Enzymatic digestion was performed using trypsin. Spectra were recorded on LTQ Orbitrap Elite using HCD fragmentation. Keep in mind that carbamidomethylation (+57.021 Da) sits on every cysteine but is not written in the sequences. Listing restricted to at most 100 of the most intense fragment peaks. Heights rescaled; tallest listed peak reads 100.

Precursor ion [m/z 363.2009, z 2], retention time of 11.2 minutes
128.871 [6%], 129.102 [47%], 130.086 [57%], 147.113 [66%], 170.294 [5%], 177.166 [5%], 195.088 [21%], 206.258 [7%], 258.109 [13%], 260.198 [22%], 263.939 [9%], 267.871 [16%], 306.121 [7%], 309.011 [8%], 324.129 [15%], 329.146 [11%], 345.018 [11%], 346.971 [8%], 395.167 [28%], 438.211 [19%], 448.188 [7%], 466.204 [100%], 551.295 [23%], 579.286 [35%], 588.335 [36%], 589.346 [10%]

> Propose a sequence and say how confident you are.
  HGEAALK (99%)

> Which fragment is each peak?
129.102 y1-H2O, 130.086 y1-NH3, 147.113 y1, 195.088 b2, 258.109 int GEA, 260.198 y2, 306.121 b3-H2O, 324.129 b3, 329.146 int GEAA, 395.167 b4, 438.211 a5, 448.188 b5-H2O, 466.204 b5, 551.295 a6, 579.286 b6, 588.335 y6